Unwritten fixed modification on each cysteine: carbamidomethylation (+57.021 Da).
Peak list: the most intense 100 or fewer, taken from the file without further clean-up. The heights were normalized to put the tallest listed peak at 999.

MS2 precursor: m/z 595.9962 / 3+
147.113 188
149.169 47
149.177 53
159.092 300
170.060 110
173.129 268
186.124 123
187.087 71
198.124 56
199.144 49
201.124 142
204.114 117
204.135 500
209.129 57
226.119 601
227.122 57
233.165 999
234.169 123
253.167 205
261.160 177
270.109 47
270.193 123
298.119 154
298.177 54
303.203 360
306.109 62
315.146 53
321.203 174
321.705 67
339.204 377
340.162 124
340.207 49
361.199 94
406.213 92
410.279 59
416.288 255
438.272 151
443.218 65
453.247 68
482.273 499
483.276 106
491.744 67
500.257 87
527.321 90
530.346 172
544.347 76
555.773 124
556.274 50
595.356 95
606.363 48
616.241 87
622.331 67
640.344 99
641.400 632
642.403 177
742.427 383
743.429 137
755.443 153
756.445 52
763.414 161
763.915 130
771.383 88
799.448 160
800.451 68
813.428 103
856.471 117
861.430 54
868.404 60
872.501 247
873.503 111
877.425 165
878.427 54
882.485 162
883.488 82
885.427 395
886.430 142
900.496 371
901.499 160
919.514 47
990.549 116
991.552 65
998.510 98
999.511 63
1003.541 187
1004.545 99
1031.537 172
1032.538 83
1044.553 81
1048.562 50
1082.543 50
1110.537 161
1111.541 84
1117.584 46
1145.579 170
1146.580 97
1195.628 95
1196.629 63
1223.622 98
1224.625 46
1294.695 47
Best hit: FILRPN(+0.98)GTMNPQIVGK [very strong, 98%]
PTMs: deamidation on N6 | Theoretical neutral mass: 1784.9607 Da | Share of listed intensity explained: 66% | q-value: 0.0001 | Source protein: Acetaldehyde dehydrogenase (Acetylating) (HMPREF0397_1819, D5RF33) | Protein positions: 285-300 | Neutral mass: 1784.967 Da | Residues whose order the peaks leave open: F1-I2, L3-R4, P5-N6
Matched peaks:
* 147.113 = y1
* 204.135 = y2
* 303.203 = y3
* 416.288 = y4
* 544.347 = y5
* 641.400 = y6
* 321.203 = y6(2+)
* 755.443 = y7
* 1044.553 = y10
* 763.414 = y14(2+)
* 261.160 = b2
* 530.346 = b4
* 742.427 = b6
* 799.448 = b7
* 900.496 = b8
* 1031.537 = b9
* 1145.579 = b10
* 186.124 = y2-H2O
* 527.321 = y5-NH3
* 882.485 = b8-H2O
* 233.165 = a2
* 872.501 = a8
* 1003.541 = a9
* 1117.584 = a10
* 198.124 = internal-PQ-CO
* 226.119 = internal-PQ
* 270.109 = internal-PN(+0.98)G
* 270.193 = internal-LR
* 339.204 = internal-PQI
* 340.162 = internal-NPQ
* 438.272 = internal-PQIV
* 453.247 = internal-NPQI
* 482.273 = internal-LRPN(+0.98)
* 616.241 = internal-PN(+0.98)GTMN
* 227.122 = internal-PQ 13C
* 234.169 = a2 13C
* 321.705 = y6(2+) 13C
* 340.207 = internal-PQI 13C
* 483.276 = internal-LRPN(+0.98) 13C
* 642.403 = y6 13C
* 743.429 = b6 13C
* 756.445 = y7 13C
* 763.915 = y14(2+) 13C
* 800.451 = b7 13C
* 873.503 = a8 13C
* 883.488 = b8-H2O 13C
* 901.499 = b8 13C
* 1004.545 = a9 13C
* 1032.538 = b9 13C
* 1146.580 = b10 13C

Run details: The biological material was derived from Fusobacterium nucleatum subsp. nucleatum ATCC 23726. Digestion protease: trypsin. Instrument: Orbitrap Fusion, HCD.